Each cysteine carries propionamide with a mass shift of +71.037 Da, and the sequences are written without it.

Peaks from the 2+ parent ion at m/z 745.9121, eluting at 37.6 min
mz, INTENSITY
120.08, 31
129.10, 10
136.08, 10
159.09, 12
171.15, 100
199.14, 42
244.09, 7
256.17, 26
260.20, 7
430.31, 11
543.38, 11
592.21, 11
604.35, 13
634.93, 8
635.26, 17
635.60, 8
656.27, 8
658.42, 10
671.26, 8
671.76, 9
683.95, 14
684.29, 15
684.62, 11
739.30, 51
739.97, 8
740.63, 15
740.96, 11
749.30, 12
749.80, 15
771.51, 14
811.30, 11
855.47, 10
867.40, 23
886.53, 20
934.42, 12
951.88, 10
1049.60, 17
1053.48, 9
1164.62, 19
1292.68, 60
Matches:
1. VVGADYDLDLAVLK (99%)
Modifications: none | Error: +4.6 ppm | Share of listed intensity explained: 51% | From protein: Do/DeqQ family serine protease (SAMN02745219_03434, A0A1M6MHR5) | Residues: 151-164 | Precursor neutral mass: 1489.810 Da | Order not shown by the fragments: A11-V12, L13-K14
Assigned peaks: 260.20 [y2], 430.31 [y4], 543.38 [y5], 658.42 [y6], 771.51 [y7], 886.53 [y8], 1049.60 [y9], 1164.62 [y10], 1292.68 [y12], 199.14 [b2], 256.17 [b3], 129.10 [y1-18], 171.15 [a2], 244.09 [internal GAD], 136.08 [immonium Y]

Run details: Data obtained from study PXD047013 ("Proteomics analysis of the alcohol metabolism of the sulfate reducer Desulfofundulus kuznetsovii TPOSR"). organism=Desulfofundulus sp. TPOSR. Conditions of this sample: strain: TPOSR (DSM 110707); genome: GCF_011393055.1; material: cells; treatment: lactate (20 mM) as electron donor; time: mid-exponential phase. Protease for the digest: trypsin. Fragmentation: HCD; instrument: Orbitrap Exploris 480.